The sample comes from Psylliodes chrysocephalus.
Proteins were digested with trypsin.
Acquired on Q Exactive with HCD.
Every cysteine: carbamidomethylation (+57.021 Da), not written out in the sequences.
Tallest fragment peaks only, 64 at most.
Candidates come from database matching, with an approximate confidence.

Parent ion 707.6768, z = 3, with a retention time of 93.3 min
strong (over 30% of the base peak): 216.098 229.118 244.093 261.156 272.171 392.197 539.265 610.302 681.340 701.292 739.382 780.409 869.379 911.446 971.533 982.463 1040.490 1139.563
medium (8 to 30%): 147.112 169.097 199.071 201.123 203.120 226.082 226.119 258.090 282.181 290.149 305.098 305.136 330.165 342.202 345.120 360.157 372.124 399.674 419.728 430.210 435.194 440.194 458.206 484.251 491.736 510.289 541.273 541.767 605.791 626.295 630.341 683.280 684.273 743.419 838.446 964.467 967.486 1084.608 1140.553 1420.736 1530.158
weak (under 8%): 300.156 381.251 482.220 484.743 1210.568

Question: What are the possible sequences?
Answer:
1. NEPCSLPAIVEMVAAFMNK (99%)

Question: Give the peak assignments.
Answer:
147.112,y1
169.097,int. PA
201.123,int. SL
216.098,a2
226.082,b2-H2O
229.118,int. VE
244.093,b2
258.090,int. PC
261.156,y2
282.181,int. LPA
290.149,int. AAF
342.202,int. IVE
345.120,int. PCS
360.157,int. VEM
381.251,int. PAIV
392.197,y3
458.206,int. PCSL
510.289,int. PAIVE
539.265,y4
610.302,y5
626.295,int. PCSLPA
681.340,y6
683.280,b6-H2O
684.273,b6-NH3
701.292,b6
780.409,y7
869.379,b8
911.446,y8
964.467,b9-H2O
982.463,b9
1040.490,y9
1139.563,y10
1210.568,b11
1420.736,y13

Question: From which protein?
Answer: Deoxyribonuclease TATDN1 (PSYICH_LOCUS10682, A0A9P0CXC6), residues 267 to 285.

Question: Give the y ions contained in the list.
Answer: y1, y2, y3, y4, y5, y6, y7, y8, y9, y10 and y13.

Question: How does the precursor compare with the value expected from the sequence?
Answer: The theoretical value, m/z 707.6774, yields a relative error of -0.9 ppm.